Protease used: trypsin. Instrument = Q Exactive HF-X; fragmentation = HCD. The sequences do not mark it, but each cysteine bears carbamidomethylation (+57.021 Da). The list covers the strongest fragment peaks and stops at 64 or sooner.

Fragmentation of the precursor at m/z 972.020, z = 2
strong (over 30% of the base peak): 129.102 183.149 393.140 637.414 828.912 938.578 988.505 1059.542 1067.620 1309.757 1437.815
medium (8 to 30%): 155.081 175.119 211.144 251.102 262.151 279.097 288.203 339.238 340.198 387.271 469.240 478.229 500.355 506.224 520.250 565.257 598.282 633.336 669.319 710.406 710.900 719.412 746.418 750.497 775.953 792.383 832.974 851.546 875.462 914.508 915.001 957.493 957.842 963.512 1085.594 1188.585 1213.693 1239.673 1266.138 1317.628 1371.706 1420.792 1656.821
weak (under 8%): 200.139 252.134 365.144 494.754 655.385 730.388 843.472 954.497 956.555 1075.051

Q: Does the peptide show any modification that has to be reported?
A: Yes, it is modified: a diglycine remnant of ubiquitin on K6.

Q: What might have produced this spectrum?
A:
#1 DYNIQK(+114.04)ESTLHLVLR - confident

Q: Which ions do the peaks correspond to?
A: y9 = 1067.62 | b3 = 393.14 | y10 = 1309.76 | y11 = 1437.82 | y8 = 938.58 | y5 = 637.41 | y1 = 175.12 | y3 = 387.27 | b2 = 279.10 | y4 = 500.36 | y11-NH3 2+ = 710.90 | y2 = 288.20 | b4 = 506.22 | a2 = 251.10 | precursor-NH3 2+ = 963.51 | y14 2+ M+1 = 915.00 | y12 2+ = 775.95 | y13 2+ = 832.97 | a4 = 478.23 | y6 = 750.50 | y7 = 851.55 | y11 2+ = 719.41 | y11-H2O 2+ = 710.41 | y11-NH3 = 1420.79 | y14 2+ = 914.51 | y10 2+ = 655.39 | a3 = 365.14

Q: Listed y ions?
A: y1, y2, y3, y4, y5, y6, y7, y8, y9, y10, y11, y12, y13 and y14.

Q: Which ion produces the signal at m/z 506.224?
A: Ion: b4. m/z: 506.224. Corresponds to the first 4 residues (DYNI), charge 1+.